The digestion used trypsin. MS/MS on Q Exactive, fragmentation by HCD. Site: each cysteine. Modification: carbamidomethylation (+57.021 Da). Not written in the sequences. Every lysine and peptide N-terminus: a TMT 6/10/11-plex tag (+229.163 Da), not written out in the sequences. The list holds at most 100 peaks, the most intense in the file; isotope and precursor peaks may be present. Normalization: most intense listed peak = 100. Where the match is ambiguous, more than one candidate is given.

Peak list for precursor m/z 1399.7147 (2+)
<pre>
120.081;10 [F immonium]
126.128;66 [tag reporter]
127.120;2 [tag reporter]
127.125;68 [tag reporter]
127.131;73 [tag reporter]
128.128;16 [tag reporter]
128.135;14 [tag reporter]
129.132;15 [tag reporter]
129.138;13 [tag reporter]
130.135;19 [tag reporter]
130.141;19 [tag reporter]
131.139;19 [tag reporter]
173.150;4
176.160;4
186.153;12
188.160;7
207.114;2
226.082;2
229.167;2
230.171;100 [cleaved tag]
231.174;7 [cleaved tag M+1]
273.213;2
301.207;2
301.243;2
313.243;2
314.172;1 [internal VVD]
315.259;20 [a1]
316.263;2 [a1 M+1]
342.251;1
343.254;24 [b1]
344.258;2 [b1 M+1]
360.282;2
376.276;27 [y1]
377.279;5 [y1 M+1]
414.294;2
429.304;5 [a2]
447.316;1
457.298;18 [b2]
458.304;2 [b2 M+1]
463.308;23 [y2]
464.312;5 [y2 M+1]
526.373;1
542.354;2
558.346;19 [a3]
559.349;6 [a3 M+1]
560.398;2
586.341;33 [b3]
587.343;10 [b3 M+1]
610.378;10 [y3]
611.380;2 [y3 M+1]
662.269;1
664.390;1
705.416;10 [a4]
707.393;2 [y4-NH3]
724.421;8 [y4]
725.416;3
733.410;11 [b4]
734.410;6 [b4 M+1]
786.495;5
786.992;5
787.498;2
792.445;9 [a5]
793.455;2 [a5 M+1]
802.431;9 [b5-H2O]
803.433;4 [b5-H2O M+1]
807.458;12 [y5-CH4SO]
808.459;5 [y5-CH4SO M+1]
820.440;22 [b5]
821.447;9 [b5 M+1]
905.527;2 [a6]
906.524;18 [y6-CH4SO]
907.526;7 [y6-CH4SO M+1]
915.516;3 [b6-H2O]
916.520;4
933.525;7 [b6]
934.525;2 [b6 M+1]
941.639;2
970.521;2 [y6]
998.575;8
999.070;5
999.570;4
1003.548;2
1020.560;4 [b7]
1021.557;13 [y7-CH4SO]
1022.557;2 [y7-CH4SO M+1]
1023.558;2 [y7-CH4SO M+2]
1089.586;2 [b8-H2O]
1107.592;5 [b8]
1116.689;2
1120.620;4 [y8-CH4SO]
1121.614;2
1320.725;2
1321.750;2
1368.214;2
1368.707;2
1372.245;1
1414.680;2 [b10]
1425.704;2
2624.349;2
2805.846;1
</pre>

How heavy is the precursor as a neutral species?
2797.415 Da, calculated as (m/z − 1.00728) × 2.

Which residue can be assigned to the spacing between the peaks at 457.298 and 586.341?
Peak-to-peak difference 129.043; matches glutamate (E), residue mass 129.043.

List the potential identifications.
INEFSISSFCTVVDVM[+15.9949]NFSK
Confidence in the match: 0.99

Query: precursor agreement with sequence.
From the calculated m/z, 1399.7109, an error of +2.7 ppm follows.

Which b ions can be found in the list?
b1, b2, b3, b4, b5, b6, b7, b8 and b10.

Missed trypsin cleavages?
None.

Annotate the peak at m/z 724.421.
Ion: y4. m/z: 724.421. Corresponds to the last 4 residues (NFSK), charge 1+.